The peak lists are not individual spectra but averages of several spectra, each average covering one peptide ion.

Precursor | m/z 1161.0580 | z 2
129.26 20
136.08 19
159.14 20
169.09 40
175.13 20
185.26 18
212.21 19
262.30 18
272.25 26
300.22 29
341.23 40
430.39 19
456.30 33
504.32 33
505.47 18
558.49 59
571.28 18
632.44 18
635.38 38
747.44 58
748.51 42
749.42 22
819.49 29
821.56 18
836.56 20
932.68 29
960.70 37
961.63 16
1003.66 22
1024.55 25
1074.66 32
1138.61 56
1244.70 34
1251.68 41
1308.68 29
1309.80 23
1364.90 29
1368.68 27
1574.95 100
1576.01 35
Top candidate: PAMSGGMDPLLLNGMYDQGVVR, 99%
Modifications: none
Chemical formula: C99H161N27O31S3
Matched intensity: 51%
Backbone bonds with an ion: 12 of 21
Order not fixed by the main ion series: P1-A2, S4-M7, P9-L10, G14-M15, Y16-D17, G19-V21
Fragment matches: immonium Y (136.08) | b2 (169.09) | y1 (175.13) | a3 (272.25) | b3 (300.22) | y4 (430.39) | y5 (558.49) | b7 (632.44) | b8 (747.44) | y7-NH3 (819.49) | y7 (836.56) | y9 (1024.55) | y10 (1138.61) | y11 (1251.68) | y12 (1364.90) | y14 (1574.95) | y14 M+1 (1576.01)

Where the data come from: The sample was sourced from Zea mays. These are HCD spectra. Fragment tolerance: 0.5 m/z.